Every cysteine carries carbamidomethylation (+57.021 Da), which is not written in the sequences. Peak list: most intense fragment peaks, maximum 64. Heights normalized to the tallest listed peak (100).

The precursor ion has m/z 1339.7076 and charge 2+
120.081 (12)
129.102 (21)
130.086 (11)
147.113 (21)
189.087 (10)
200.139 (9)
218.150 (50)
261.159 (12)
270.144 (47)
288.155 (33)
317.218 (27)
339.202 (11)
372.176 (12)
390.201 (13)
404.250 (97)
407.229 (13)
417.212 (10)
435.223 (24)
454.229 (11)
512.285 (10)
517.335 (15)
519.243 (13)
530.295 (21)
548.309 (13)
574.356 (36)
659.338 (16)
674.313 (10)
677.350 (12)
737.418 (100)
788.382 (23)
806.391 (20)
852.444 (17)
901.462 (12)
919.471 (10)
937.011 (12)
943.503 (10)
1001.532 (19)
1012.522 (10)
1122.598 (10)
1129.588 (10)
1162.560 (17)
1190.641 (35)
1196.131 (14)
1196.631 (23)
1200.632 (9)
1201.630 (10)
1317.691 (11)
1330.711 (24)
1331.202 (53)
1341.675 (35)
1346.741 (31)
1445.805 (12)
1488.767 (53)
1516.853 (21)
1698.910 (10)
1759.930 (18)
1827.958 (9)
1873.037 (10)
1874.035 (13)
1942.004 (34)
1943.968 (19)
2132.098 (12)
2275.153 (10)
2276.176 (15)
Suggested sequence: TSVFLEELNEAVRPLQDYGISVAK
Match probability: 99%
Modified residues: none
Calculated mass: 2677.3963 Da
Precursor error: +1.6 ppm
Share of listed intensity explained: 86%
From protein: Thioredoxin domain-containing protein 16 (TXNDC16, Q9P2K2)
Location: 58-81
Residues the ladder does not order: T1-S2, N9-E10, P14-L15
Fragment assignments:
147.113 → y1
218.150 → y2
317.218 → y3
404.250 → y4
517.335 → y5
574.356 → y6
737.418 → y7
852.444 → y8
1190.641 → y11
1346.741 → y12
1445.805 → y13
1516.853 → y14
1759.930 → y16
937.011 → y17^2+
1001.532 → y18^2+
1122.598 → y20^2+
1196.131 → y21^2+
189.087 → b2
288.155 → b3
435.223 → b4
548.309 → b5
677.350 → b6
806.391 → b7
919.471 → b8
1162.560 → b10
1488.767 → b13
1698.910 → b15
1942.004 → b17
2275.153 → b20
129.102 → y1-H2O
130.086 → y1-NH3
200.139 → y2-H2O
270.144 → b3-H2O
417.212 → b4-H2O
530.295 → b5-H2O
659.338 → b6-H2O
788.382 → b7-H2O
901.462 → b8-H2O
407.229 → a4
1331.202 → prec-NH3^2+
261.159 → internal FL
339.202 → internal PLQ
372.176 → internal LEE
390.201 → internal FLE
454.229 → internal PLQD
519.243 → internal FLEE
674.313 → internal PLQDYG
120.081 → imm F
1196.631 → y21^2+ 13C
2276.176 → b20 13C

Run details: Biological source: Homo sapiens. Protease for the digest: trypsin. The spectra were recorded with HCD fragmentation.